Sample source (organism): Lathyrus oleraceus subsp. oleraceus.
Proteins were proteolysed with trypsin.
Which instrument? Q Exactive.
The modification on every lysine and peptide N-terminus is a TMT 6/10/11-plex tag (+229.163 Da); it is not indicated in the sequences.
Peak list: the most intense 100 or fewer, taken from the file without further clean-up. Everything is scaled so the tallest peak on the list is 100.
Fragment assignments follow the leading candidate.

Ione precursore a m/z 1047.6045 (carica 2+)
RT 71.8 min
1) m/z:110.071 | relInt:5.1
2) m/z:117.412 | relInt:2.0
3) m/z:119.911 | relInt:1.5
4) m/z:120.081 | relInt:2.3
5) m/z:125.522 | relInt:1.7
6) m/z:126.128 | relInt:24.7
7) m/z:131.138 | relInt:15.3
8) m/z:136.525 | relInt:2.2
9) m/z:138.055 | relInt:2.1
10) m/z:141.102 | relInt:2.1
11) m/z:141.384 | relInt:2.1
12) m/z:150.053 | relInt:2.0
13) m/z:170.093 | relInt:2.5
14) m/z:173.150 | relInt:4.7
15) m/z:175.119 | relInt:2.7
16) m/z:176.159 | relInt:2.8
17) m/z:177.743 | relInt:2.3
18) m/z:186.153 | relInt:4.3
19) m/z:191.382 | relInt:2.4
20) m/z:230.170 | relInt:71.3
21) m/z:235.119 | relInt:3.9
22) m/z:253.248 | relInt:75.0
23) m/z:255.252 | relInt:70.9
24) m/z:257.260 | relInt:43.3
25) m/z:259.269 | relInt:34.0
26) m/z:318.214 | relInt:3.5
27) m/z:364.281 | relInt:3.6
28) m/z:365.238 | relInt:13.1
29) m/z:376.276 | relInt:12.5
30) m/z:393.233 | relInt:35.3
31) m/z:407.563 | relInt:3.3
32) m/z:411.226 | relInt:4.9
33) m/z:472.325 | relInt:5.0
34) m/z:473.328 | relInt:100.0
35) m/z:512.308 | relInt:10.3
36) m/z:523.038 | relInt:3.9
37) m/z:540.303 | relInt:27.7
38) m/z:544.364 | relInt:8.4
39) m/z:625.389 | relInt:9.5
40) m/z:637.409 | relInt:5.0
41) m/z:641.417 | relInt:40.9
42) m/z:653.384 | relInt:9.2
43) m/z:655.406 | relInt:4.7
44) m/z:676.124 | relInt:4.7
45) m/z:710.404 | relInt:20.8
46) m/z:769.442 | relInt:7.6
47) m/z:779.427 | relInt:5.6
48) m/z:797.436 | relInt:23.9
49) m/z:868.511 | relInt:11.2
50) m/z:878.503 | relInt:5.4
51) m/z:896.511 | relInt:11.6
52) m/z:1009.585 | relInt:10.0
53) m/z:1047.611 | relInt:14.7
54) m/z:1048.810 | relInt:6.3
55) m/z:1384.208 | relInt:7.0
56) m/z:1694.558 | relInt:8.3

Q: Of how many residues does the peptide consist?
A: The peptide has 17 residues.

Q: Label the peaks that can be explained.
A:
120.081,imm F
126.128,reporter
131.138,reporter
230.170,cleaved tag
365.238,a1
376.276,y1
393.233,b1
473.328,y2
512.308,a2
540.303,b2
544.364,y3
625.389,a3
641.417,y4
653.384,b3
710.404,b4
769.442,y15-NH3^2
779.427,b5-H2O
797.436,b5
868.511,a6
878.503,b6-H2O
896.511,b6
1009.585,b7

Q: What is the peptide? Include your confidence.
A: YFIGSVLSGGGSVPAPK
Assignment confidence: 99%

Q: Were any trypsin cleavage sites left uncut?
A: Zero.

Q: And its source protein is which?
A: beta-glucosidase (KIW84_053220, A0A9D5AD22, Pisum sativum), residues 71 to 87.

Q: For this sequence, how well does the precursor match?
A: +0.8 ppm, based on a calculated m/z of 1047.6036.